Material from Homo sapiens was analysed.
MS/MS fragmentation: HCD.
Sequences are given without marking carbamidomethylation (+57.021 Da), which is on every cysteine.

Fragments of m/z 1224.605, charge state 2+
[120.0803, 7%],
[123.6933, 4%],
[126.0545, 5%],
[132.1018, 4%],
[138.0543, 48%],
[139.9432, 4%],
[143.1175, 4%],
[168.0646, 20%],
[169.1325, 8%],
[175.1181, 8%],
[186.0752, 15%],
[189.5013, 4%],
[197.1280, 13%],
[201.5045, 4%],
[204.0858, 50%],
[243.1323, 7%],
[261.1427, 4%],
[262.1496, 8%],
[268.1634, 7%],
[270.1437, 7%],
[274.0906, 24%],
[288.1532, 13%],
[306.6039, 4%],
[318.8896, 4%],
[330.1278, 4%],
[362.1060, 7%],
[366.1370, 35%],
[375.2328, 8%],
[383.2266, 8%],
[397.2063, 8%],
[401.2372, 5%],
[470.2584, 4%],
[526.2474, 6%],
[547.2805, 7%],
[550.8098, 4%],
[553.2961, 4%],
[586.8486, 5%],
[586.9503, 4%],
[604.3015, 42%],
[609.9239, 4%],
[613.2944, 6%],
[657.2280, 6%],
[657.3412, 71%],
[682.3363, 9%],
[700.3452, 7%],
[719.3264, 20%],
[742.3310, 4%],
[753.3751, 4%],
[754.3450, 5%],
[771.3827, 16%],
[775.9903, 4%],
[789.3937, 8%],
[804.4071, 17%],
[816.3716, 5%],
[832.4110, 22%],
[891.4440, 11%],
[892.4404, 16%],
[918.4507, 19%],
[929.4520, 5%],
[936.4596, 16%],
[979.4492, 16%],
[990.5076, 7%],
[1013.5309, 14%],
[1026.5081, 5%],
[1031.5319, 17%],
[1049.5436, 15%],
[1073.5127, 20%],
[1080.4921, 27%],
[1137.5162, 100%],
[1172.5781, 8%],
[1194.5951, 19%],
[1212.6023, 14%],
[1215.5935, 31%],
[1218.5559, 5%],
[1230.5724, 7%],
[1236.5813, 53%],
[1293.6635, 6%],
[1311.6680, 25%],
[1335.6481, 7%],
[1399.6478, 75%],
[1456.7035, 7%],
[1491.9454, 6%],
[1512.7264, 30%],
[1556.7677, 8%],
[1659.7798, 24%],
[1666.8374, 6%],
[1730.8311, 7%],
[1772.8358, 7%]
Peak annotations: 175.1181 (y1 +R); 262.1496 (y2 +S); 375.2328 (y3 +L); 547.2805 (y5 +GD); 604.3015 (y6 +G); 719.3264 (y7 +D); 832.4110 (y8 +L); 979.4492 (y9 +M[Oxidation]); 1080.4921 (y10 +T); 1137.5162 (y11 +G); 1236.5813 (y12 +V); 1399.6478 (y13 +Y); 1512.7264 (y14 +L); 1659.7798 (y15 +F); 1730.8311 (y16 +A); 288.1532 (b3 +SVT); 401.2372 (b4 +L); 789.3937 (b8); 936.4596 (b9 +F); 1049.5436 (b10 +L); 1212.6023 (b11 +Y); 1311.6680 (b12 +V); 1073.5127 (y11-CH4SO); 1172.5781 (y12-CH4SO); 1335.6481 (y13-CH4SO); 1666.8374 (y16-CH4SO); 270.1437 (b3-H2O); 383.2266 (b4-H2O); 470.2584 (b5-H2O); 700.3452 (b7-H2O); 771.3827 (b8-H2O); 918.4507 (b9-H2O); 1031.5319 (b10-H2O); 1194.5951 (b11-H2O); 1293.6635 (b12-H2O); 1215.5935 (parent-H2O 2+); 120.0803 (imm(F))
Top candidate: SVTLSTEAFLYVGTM[Oxidation]LDGGDLSR
Estimated probability: 99%
Modified residues: oxidation on M15 | Calculated mass: 2447.1890 Da | Matched intensity: 57% | Protein: Uromodulin (UMOD, P07911) | Position in protein: 476-498 | Organism: Homo sapiens | Precursor neutral mass: 2447.195 Da